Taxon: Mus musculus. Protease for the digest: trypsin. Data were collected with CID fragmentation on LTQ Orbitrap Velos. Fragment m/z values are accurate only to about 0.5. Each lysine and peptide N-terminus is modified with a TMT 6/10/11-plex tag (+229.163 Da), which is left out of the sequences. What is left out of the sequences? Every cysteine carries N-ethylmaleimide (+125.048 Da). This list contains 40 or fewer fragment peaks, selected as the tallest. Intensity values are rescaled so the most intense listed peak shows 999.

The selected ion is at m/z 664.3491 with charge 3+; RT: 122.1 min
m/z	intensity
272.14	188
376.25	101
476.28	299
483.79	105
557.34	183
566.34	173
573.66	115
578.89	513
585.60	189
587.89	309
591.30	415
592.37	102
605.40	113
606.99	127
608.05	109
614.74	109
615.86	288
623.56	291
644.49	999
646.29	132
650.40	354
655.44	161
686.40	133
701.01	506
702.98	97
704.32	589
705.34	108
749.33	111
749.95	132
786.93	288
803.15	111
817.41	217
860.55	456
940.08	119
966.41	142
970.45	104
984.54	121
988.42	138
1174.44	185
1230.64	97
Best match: TLTQCSWLLDGFPR
Probability: 90%
Calculated monoisotopic mass: 1990.0185 Da; Mass error: +3.5 ppm; Bonds covered: 7 of 13; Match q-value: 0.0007; Residues whose order the peaks leave open: T1-S6, P13-R14
Fragment annotation:
272.14 y2
476.28 y4
578.89 b7-H2O²⁺
587.89 b7²⁺
591.30 y5
592.37 y5 isotope
644.49 b8²⁺
655.44 b4-H2O
686.40 y6-H2O
701.01 b9²⁺
704.32 y6
705.34 y6 isotope
749.33 b10-H2O²⁺
786.93 b11²⁺
817.41 y7
860.55 b12²⁺
970.45 b6-H2O
988.42 b6
1174.44 b7